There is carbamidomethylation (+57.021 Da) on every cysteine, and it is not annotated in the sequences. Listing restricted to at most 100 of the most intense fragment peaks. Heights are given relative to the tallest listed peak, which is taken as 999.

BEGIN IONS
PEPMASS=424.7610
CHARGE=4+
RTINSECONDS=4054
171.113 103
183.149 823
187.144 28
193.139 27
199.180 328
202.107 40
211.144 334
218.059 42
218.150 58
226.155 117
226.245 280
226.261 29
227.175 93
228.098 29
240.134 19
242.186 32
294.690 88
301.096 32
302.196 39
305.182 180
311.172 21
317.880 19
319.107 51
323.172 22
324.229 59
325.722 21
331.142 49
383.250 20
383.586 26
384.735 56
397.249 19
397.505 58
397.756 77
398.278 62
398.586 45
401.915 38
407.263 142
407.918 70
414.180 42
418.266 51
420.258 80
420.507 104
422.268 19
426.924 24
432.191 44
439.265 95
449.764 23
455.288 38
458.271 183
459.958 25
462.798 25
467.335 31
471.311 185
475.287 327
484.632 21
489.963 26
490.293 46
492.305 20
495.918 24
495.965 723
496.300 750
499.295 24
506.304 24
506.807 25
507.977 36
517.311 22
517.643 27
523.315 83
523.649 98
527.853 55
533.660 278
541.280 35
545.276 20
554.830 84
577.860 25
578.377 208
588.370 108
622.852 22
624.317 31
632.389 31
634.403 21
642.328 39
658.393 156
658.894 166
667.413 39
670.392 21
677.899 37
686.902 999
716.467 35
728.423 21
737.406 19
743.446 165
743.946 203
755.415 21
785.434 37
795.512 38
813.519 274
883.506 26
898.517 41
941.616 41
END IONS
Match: PLLGCTIKPKLGLSAK (0.99)
Modified residues: only the fixed ones | Precursor error: +1.9 ppm | Bonds covered: 15 of 15 | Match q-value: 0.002 | Neutral mass: 1695.015 Da | Residues the ladder does not order: none
Interpreted peaks: 218.15 is y2, 305.18 is y3, 418.27 is y4, 475.29 is y5, 588.37 is y6, 294.69 is y6^2+, 716.47 is y7, 813.52 is y8, 407.26 is y8^2+, 941.62 is y9, 471.31 is y9^2+, 527.85 is y10^2+, 578.38 is y11^2+, 658.39 is y12^2+, 439.27 is y12^3+, 686.90 is y13^2+, 458.27 is y13^3+, 743.45 is y14^2+, 495.97 is y14^3+, 533.66 is y15^3+, 211.14 is b2, 324.23 is b3, 541.28 is b5, 642.33 is b6, 755.42 is b7, 883.51 is b8, 554.83 is b10^2+, 407.92 is b11^3+, 426.92 is b12^3+, 517.31 is b15^3+, 795.51 is y8-H2O, 462.80 is y9-NH3^2+, 677.90 is y13-H2O^2+, 624.32 is b6-H2O, 737.41 is b7-H2O, 183.15 is a2, 420.26 is precursor-H2O^4+, 420.51 is precursor-NH3^4+, 171.11 is internal LG, 199.18 is internal LL-CO, 218.06 is internal GC, 226.16 is internal KP, 227.18 is internal LL, 242.19 is internal IK, 301.10 is internal GCT-H2O, 319.11 is internal GCT, 331.14 is internal LGC, 432.19 is internal LGCT, 467.34 is internal IKPK, 496.30 is y14^3+ M+1, 517.64 is b15^3+ M+1, 658.89 is y12^2+ M+1, 743.95 is y14^2+ M+1

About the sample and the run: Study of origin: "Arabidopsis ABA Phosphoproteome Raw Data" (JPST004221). Derived from Arabidopsis thaliana. Conditions of this sample: strain: Col-0; genotype: wild type; material: shoot; treatment: abscisic acid (ABA); dose: 50 µM; time: 90 min; extract: phosphopeptide enrichment (HAMMOC). Peptides were generated by digestion with trypsin. The mass spectrometer used was Q Exactive, with HCD as the fragmentation method.